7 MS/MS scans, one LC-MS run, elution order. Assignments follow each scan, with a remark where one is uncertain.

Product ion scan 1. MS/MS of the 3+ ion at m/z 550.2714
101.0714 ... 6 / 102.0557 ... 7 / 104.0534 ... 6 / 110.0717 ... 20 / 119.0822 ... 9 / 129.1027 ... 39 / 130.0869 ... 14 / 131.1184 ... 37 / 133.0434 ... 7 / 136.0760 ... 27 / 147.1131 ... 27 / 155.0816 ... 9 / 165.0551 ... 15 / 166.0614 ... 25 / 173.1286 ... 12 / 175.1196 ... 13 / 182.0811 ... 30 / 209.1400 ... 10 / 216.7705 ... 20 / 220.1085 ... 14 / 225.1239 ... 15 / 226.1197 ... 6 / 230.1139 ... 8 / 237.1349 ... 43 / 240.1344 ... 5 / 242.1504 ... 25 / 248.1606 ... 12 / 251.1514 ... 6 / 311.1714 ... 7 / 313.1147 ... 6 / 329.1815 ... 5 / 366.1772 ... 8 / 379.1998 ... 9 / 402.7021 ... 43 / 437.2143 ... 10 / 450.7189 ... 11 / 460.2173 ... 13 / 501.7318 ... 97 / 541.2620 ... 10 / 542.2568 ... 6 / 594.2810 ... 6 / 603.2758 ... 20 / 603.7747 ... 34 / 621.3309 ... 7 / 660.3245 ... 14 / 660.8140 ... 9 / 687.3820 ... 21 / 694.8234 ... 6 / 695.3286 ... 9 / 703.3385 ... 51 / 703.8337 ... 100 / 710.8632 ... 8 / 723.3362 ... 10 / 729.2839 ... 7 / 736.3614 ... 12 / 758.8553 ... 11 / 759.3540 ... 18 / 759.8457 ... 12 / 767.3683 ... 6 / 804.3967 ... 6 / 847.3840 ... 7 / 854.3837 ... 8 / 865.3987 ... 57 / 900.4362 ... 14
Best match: none found

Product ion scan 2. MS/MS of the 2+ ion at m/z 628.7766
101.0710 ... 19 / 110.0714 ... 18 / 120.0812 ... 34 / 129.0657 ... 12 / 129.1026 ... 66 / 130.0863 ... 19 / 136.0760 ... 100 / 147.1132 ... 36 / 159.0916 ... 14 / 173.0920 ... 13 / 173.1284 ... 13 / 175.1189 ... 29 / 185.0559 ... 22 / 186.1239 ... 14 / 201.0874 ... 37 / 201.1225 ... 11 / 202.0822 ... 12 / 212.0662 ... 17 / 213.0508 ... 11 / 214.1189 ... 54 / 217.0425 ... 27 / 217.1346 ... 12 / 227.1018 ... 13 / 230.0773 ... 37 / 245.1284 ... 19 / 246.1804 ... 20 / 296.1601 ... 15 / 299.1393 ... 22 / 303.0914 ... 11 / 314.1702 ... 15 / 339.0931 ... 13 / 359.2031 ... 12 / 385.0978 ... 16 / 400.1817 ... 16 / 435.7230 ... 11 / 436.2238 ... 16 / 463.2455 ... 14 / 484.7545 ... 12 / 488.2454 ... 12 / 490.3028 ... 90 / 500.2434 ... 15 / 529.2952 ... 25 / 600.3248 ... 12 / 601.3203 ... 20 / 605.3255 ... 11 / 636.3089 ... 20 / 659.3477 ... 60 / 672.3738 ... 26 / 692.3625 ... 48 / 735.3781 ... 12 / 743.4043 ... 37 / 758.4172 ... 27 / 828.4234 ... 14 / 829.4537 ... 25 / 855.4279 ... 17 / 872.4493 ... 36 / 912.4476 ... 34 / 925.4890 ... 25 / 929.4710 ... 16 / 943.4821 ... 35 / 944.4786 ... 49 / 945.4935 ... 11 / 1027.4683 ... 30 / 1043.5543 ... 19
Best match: DNN(deam)GYSDPFVK
ID confidence: firm, 99%
Other candidates: none
PTMs: deamidation on N3
Protein: Protein piccolo (PCLO, Q9Y6V0)
Ion assignments: imm. F (120.08); y1-H2O (129.10); y1-NH3 (130.09); imm. Y (136.08); y1 (147.11); a2 (202.08); b2-H2O (212.07); b2-NH3 (213.05); b2 (230.08); y2 (246.18); b4-NH3 (385.10); y4 (490.30); y5 (605.33); y6 (692.36); y7 (855.43); y8 (912.45); y9 (1027.47)

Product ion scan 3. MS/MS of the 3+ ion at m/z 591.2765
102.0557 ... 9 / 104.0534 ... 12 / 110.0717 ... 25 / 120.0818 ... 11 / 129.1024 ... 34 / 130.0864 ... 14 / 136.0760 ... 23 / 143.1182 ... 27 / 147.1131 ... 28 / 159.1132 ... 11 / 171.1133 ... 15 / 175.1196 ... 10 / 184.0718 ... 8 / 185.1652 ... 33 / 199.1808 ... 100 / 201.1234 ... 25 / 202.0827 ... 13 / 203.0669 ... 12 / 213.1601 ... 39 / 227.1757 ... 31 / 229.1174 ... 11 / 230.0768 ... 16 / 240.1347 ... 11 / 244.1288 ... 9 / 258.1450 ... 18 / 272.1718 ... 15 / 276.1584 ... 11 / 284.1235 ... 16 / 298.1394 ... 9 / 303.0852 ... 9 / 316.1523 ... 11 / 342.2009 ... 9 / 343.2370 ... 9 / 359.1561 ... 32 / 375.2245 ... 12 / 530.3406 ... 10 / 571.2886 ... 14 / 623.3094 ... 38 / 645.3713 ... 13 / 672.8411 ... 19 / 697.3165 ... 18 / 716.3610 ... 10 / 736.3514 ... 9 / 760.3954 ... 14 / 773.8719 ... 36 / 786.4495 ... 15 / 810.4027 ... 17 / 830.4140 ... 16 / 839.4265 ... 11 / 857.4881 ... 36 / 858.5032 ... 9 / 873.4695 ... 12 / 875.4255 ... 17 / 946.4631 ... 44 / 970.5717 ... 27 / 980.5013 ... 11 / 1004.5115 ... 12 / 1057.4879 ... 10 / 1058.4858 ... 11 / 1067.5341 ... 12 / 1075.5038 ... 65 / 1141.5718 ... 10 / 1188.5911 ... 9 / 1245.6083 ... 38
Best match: NDANCIHMVDNGIVEK
ID confidence: firm, 99%
Other candidates: none
PTMs: none
Protein: Rap1 GTPase-GDP dissociation stimulator 1 (RAP1GDS1, P52306)
Ion assignments: imm. E (102.06); imm. M (104.05); imm. H (110.07); y1-H2O (129.10); y1-NH3 (130.09); y1 (147.11); a2 (202.08); b2 (230.08); y2-H2O (258.15); y2 (276.16); y3 (375.22); y10²⁺ (571.29); y13²⁺ (736.35); y8 (873.47); y9 (1004.51); y10 (1141.57)

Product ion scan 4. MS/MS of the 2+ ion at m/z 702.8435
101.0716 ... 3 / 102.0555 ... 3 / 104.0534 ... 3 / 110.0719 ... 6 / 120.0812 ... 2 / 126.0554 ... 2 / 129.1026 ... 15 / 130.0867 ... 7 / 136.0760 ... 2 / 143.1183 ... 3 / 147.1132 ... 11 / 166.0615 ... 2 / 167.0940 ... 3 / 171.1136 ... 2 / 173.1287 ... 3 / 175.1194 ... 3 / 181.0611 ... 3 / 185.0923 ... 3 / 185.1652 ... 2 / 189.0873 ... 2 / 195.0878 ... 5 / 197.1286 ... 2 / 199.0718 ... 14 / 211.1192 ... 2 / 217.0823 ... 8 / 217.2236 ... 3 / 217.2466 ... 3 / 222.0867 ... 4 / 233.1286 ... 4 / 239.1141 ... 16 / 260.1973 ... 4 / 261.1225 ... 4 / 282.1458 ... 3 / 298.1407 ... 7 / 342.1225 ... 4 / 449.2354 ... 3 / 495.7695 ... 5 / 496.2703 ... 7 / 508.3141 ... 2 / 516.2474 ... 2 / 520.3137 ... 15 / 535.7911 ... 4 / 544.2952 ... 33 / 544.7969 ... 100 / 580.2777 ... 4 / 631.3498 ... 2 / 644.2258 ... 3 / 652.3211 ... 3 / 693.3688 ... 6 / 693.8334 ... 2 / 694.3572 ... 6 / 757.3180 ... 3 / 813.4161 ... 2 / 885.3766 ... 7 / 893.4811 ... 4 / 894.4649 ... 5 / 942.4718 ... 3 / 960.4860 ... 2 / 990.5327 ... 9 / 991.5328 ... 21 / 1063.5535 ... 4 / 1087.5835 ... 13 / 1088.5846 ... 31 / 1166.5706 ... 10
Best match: THCGNMLQPYLK
ID confidence: firm, 99%
Other candidates: none
PTMs: none
Protein: Phytanoyl-CoA hydroxylase-interacting protein (PHYHIP, Q92561)
Ion assignments: imm. Q (101.07); imm. M (104.05); imm. H (110.07); y1-H2O (129.10); y1-NH3 (130.09); imm. Y (136.08); y1 (147.11); a2 (211.12); b2 (239.11); y2 (260.20); b3 (342.12); y4 (520.31); y5-NH3 (631.35); b6 (644.23); y11²⁺ (652.32); prec-H2O²⁺ (693.83); b7 (757.32); b8 (885.38); y9 (1063.55); y10 (1166.57)

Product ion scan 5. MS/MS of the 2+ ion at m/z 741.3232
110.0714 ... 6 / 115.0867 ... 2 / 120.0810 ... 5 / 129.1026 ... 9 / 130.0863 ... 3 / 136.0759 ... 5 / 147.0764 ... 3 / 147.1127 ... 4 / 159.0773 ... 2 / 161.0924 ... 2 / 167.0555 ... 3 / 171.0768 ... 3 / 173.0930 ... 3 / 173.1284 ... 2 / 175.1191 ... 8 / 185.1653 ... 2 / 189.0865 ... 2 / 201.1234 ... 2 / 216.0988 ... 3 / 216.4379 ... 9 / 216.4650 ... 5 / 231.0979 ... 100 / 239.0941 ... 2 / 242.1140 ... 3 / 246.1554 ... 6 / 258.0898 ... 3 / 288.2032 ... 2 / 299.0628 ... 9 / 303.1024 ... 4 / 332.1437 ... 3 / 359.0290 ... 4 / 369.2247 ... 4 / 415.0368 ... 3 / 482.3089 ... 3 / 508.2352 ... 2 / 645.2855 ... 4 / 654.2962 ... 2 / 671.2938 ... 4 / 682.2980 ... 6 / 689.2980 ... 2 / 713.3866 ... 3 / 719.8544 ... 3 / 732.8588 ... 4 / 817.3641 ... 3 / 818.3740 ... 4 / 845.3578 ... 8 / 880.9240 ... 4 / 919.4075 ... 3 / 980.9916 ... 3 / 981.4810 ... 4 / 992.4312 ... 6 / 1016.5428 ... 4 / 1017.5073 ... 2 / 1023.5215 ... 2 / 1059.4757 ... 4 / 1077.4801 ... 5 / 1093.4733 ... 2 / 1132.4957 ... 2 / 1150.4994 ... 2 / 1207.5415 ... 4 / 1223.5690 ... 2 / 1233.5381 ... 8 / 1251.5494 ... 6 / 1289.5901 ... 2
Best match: SSPC(cam)IHYFTGTPD
ID confidence: firm, 99%
Other candidates: none
PTMs: carbamidomethylation on C4
Protein: Secernin-1 (SCRN1, Q12765)
Ion assignments: imm. H (110.07); imm. F (120.08); imm. Y (136.08); a2 (147.08); internal-TG (159.08); y2 (231.10); internal-PC(cam) (258.09); y3 (332.14); internal-PC(cam)IH (508.24); y11-H2O²⁺ (645.29); y11²⁺ (654.30); internal-PC(cam)IHY (671.29); b6 (682.30); a7 (817.36); b7 (845.36); b8 (992.43); b9 (1093.47); b10-H2O (1132.50); b10 (1150.50); b11-H2O (1233.54); b11 (1251.55)

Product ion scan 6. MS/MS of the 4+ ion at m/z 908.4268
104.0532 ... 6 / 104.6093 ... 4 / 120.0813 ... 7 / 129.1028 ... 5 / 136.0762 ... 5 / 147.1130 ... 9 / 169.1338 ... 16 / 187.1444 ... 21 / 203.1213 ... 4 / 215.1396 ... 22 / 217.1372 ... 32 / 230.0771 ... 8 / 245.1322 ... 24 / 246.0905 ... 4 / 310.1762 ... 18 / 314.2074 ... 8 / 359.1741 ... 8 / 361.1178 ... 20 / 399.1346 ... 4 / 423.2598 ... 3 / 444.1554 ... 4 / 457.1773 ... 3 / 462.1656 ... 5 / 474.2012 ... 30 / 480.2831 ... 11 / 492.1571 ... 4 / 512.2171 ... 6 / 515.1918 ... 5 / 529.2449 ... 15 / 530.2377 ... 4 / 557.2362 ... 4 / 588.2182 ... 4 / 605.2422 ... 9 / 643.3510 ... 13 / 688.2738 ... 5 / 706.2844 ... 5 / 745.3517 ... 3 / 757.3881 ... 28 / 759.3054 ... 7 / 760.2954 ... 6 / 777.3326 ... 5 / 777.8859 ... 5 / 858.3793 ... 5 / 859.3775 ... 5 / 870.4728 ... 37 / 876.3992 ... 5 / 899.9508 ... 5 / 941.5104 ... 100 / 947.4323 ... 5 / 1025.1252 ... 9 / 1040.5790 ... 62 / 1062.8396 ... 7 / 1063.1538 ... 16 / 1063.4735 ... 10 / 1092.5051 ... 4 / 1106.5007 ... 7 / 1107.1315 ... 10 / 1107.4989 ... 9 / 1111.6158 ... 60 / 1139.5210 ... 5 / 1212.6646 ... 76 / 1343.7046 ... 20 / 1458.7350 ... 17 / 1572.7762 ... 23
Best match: TLVMLDEQGEQLDRVEEGMN(deam)HINQDMKEAEK
ID confidence: speculative, 35%
Other candidates: TLVMLDEQ(deam)GEQLDRVEEGMNHINQDMKEAEK - speculative, 5%; TLVMLDEQGEQLDRVEEGMNHINQDMKEAEK as its M+1 isotope - speculative, 5%; TLVMLDEQGEQ(deam)LDRVEEGMNHINQDMKEAEK - speculative, 5%
Ion assignments (top candidate): imm. M (104.05); y1-H2O (129.10); y1 (147.11); a2 (187.14); b2 (215.14); b3 (314.21); y13³⁺ (530.24); y26³⁺ (1025.13); y9 (1092.51); y28³⁺ (1106.50); y29³⁺ (1139.52)

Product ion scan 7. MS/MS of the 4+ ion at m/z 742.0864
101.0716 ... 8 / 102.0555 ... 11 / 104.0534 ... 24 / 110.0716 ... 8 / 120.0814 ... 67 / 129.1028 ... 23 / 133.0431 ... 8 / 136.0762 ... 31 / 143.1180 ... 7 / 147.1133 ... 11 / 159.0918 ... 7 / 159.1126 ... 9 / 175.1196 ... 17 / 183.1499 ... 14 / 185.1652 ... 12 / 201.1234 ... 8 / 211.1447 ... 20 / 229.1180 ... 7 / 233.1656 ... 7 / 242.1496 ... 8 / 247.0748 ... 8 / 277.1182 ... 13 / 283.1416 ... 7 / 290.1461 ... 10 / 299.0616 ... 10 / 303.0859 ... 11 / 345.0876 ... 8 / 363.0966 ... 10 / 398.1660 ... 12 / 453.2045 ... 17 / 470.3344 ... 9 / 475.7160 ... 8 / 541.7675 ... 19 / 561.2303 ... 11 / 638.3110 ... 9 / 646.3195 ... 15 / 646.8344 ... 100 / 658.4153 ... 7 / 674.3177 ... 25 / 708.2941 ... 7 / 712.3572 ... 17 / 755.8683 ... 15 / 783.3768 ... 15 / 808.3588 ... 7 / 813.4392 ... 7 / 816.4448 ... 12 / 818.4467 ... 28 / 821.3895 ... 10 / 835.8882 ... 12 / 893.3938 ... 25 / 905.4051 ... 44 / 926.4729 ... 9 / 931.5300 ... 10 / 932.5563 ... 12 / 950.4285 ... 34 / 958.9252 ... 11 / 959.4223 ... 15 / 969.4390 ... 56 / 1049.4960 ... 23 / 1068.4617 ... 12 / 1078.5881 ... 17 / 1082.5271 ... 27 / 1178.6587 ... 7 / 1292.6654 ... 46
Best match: D(-h2o)GKDYIFEVMDC(cam)SMPLIGEHQVEDR
ID confidence: tentative, 55%
Other candidates: DGKD(-h2o)YIFEVMDC(cam)SMPLIGEHQVEDR - speculative, 35%
Protein: Synapsin-2 (SYN2, Q92777)
Ion assignments (top candidate): imm. Q (101.07); imm. E (102.06); imm. M (104.05); imm. H (110.07); imm. F (120.08); imm. C(cam) (133.04); imm. Y (136.08); y1 (175.12); internal-PL-CO (183.15); internal-EV-CO (201.12); internal-PL (211.14); internal-EV (229.12); internal-MD (247.07); internal-FE (277.12); b3 (283.14); y2 (290.15); internal-DC(cam)S-H2O (345.09); internal-DC(cam)S (363.10); b4 (398.17); b8²⁺ (475.72); y9²⁺ (541.77); b5 (561.23); y5 (646.32); y11²⁺ (646.83); b6 (674.32); y12²⁺ (712.36); y13²⁺ (755.87); y6 (783.38); b7 (821.39); y14²⁺ (835.89); y15²⁺ (893.39); b8 (950.43); y16²⁺ (958.93); y16²⁺ isotope (959.42); y8 (969.44); b9 (1049.50); y9 (1082.53); y11 (1292.67)

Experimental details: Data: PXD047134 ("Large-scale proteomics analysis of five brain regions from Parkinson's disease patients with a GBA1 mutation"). In terms of species, the sample is from Homo sapiens. Non-targeted proteomics of post-mortem brain tissue from Parkinson's disease patients with a GBA1 mutation, idiopathic Parkinson's disease patients and matched controls. The study asks how protein levels and pathways differ between these groups across five brain regions. Sample conditions: material: brain tissue; clinical group: idiopathic Parkinson's disease. The proteins underwent trypsin digestion. Fragmentation by HCD; spectra measured on Q Exactive HF.